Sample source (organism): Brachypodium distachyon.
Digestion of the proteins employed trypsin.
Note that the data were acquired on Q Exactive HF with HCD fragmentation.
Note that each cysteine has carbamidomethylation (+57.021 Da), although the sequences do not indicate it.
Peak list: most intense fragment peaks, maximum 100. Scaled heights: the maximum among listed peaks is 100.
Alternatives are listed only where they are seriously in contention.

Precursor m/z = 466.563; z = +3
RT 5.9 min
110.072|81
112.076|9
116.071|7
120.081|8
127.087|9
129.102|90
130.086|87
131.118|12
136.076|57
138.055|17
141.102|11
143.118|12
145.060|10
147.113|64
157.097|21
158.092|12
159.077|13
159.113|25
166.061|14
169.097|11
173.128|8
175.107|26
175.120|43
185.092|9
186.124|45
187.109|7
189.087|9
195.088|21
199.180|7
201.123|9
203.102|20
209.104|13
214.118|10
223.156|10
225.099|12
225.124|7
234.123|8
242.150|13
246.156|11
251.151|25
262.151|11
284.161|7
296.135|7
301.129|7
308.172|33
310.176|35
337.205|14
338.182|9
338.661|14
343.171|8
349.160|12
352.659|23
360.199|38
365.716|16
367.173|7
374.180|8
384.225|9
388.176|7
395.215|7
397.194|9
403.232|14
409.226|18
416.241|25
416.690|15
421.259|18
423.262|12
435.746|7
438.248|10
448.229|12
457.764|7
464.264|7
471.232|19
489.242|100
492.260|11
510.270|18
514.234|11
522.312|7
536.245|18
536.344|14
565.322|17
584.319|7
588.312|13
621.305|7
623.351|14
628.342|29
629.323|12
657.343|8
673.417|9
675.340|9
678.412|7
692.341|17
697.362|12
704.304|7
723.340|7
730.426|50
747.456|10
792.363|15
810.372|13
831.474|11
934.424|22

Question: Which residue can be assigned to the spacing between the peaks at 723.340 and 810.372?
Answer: A difference of 87.032 is observed; it matches serine (S), residue mass 87.032.

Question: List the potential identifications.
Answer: NVIHGSDSVENAR
Est. probability: 99%

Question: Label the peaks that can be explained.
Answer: 489.242 [y4] | 110.072 [imm. H] | 186.124 [a2] | 175.120 [y1] | 360.199 [y3] | 310.176 [b3-NH3] | 308.172 [internal IHG] | 934.424 [y9] | 471.232 [y4-H2O] | 536.245 [y10^2] | 792.363 [b8-H2O] | 810.372 [b8] | 588.312 [y5] | 158.092 [y1-NH3] | 246.156 [y2] | 214.118 [b2] | 675.340 [y6] | 343.171 [y3-NH3] | 464.264 [b4] | 723.340 [b7]

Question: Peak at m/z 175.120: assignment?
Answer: It is y1 at m/z 175.120: the last residue (R), charge 1+.

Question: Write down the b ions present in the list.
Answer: b2, b4, b7 and b8.

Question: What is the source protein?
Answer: Nucleoside diphosphate kinase (NDPK2, I1I679), residues 114 to 126.

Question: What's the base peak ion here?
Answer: The peak at m/z 489.242 comes from y4, that is, the last 4 residues (ENAR), charge 1+.